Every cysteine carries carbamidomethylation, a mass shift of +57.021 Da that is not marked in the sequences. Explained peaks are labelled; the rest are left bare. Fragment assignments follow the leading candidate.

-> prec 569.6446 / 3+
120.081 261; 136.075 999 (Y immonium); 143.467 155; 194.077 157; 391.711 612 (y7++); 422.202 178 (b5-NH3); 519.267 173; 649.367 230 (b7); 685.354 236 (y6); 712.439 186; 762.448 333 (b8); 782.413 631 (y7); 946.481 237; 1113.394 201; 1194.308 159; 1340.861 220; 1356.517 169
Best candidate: IGPNGLPIYPGQQQPK
Probability correct: 0.90
Molecular formula: C78H123N21O22 | Calculated monoisotopic mass: 1705.9152 Da | Error: -1.9 ppm | Explained intensity: 63% | Bond coverage: 4 of 15 | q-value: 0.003 | Protein match: IST1 homolog (istr-1, G5ECX8) | Protein positions: 338-353 | Taxon: Caenorhabditis elegans | Order taken from the database: I1-P7, G11-K16

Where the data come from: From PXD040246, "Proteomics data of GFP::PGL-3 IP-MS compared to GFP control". The sample was prepared from Caenorhabditis elegans. Experimental condition: material: embryos; treatment: heat stress (26 °C); extract: GFP-Trap immunoprecipitation. Enzymatic digestion was performed using trypsin. Which instrument and fragmentation? Orbitrap Exploris 480 and HCD.